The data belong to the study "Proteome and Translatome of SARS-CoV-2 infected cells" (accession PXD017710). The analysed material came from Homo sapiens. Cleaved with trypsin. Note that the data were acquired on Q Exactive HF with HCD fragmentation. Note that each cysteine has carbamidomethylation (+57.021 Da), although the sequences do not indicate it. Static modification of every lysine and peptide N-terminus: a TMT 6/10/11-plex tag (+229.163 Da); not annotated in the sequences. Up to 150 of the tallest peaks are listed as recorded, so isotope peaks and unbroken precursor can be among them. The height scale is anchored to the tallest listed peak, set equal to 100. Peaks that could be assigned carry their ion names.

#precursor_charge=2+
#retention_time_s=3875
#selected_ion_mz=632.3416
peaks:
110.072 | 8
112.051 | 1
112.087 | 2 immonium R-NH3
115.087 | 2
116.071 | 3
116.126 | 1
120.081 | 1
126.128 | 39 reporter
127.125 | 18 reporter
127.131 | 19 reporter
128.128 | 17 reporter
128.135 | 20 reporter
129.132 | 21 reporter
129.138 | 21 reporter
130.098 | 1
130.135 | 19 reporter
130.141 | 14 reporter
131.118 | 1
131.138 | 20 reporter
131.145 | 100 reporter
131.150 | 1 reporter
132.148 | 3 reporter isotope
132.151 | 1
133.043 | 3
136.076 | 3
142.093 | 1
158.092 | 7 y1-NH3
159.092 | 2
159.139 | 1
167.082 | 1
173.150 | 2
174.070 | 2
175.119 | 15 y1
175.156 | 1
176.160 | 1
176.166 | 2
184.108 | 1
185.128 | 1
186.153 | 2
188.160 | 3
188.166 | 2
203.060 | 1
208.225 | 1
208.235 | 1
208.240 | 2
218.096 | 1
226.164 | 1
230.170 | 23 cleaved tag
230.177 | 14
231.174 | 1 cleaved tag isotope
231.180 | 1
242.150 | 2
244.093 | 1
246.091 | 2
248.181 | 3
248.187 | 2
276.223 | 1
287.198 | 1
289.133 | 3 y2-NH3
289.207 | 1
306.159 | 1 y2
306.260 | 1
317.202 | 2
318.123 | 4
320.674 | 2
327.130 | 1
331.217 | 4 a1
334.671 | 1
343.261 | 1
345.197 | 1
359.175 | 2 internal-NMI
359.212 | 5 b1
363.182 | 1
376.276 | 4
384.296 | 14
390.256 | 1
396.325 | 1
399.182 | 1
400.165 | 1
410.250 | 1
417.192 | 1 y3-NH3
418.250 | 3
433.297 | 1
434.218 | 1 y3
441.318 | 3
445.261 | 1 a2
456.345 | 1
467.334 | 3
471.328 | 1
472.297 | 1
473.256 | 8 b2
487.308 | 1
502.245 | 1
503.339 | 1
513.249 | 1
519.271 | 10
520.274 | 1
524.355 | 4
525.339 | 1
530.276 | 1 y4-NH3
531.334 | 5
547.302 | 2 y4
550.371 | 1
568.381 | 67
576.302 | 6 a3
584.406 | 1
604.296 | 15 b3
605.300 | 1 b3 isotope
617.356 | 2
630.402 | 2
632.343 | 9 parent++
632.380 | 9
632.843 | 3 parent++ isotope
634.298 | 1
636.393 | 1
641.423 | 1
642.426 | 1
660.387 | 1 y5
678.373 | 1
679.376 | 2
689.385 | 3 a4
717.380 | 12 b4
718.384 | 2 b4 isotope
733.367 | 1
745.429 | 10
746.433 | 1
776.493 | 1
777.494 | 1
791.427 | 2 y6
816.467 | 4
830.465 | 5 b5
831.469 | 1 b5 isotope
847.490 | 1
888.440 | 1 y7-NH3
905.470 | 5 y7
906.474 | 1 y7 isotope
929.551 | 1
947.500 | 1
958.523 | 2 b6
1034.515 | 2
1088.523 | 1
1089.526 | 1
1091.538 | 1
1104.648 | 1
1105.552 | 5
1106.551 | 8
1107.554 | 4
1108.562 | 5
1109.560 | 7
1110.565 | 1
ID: ENMILQMR
Assignment confidence: firm
Mods: only the fixed ones | Formula: C50[13C]4H95N14[15N]O15S2 | Calculated monoisotopic mass: 1262.6678 Da | Share of listed intensity explained: 61% | Bonds covered: 7 of 7 | Species: Homo sapiens | Measured neutral mass: 1262.669 Da
Likely also present: STLVDALCR [z=2] - 418.250 = b2; 519.271 = y4; 531.334 = b3; 630.402 = b4; 634.298 = y5; 733.367 = y6; 745.429 = b5; 816.467 = b6; 929.551 = b7; 947.500 = y8